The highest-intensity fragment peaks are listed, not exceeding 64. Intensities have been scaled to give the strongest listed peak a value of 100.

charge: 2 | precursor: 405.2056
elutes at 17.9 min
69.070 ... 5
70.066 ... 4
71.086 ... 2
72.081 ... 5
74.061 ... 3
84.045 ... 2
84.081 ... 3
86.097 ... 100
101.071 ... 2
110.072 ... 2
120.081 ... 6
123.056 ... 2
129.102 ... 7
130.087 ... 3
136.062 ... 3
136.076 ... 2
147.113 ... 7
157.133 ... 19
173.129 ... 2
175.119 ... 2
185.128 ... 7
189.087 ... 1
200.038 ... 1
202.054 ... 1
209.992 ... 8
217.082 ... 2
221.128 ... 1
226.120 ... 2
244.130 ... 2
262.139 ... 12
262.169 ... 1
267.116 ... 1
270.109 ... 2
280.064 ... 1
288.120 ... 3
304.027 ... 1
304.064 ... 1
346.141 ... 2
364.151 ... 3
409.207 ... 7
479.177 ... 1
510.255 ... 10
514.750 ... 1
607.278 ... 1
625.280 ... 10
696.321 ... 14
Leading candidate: IADTFDK (near certain)
Calculated monoisotopic mass: 808.3967 Da
Bond coverage: 6 of 6
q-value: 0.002
Measured neutral mass: 808.397 Da
Fragment annotation:
* 74.061 = imm(T)
* 84.081 = imm(K-NH3)
* 86.097 = imm(L/I)
* 120.081 = imm(F)
* 129.102 = y_1-H2O
* 130.087 = y_1-NH3
* 147.113 = y_1
* 157.133 = a_2
* 185.128 = b_2
* 189.087 = internal DT-CO
* 217.082 = internal DT
* 244.130 = y_2-H2O
* 262.139 = y_2
* 270.109 = internal ADT-H2O
* 288.120 = internal ADT
* 346.141 = internal DTF-H2O
* 364.151 = internal DTF
* 409.207 = y_3
* 479.177 = internal DTFD
* 510.255 = y_4
* 607.278 = y_5-H2O
* 625.280 = y_5
* 696.321 = y_6

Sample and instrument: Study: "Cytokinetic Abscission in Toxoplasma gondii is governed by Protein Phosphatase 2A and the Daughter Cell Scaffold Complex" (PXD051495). The specimen is from Toxoplasma gondii. Parasite lysates immunoprecipitated with anti-Ty or anti-myc on protein A beads; iST kit (IP) or urea/trypsin in-solution digestion (input); nanoLC C18 90 min gradient, Q Exactive HF, data-dependent HCD. Enzyme: trypsin. Data acquired on Q Exactive HF.